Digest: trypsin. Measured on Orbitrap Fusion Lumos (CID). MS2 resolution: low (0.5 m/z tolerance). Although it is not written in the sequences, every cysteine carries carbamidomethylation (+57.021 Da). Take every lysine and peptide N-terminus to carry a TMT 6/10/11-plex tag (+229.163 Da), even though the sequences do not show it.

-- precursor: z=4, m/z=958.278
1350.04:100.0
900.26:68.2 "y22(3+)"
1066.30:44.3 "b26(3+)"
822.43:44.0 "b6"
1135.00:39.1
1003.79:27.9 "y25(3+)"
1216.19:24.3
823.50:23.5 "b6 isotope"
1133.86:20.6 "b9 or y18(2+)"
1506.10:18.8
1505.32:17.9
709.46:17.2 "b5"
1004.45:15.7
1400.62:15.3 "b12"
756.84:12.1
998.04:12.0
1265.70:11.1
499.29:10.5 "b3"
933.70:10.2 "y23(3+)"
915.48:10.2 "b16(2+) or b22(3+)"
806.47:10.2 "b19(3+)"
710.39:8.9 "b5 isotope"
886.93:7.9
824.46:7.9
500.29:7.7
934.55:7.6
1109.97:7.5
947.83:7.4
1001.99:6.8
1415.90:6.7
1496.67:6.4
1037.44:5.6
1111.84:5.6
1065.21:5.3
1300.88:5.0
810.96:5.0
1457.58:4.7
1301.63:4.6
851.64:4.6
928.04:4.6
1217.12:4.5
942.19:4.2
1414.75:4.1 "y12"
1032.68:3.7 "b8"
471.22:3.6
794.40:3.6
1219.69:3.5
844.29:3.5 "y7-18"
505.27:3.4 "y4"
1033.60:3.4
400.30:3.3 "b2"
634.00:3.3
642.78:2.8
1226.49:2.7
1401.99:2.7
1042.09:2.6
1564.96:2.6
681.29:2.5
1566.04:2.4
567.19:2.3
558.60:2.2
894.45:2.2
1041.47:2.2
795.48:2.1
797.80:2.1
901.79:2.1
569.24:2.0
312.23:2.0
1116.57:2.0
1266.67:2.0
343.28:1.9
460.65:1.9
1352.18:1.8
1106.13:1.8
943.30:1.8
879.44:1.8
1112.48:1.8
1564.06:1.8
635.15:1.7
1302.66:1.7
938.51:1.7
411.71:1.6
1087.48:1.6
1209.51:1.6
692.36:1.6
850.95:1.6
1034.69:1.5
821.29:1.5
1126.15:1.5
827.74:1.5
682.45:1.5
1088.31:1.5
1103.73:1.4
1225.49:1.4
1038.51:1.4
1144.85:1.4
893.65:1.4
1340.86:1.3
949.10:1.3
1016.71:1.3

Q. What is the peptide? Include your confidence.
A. LGVPLLPLTPAVYHGATEKPTEQPVEESGWR (confident)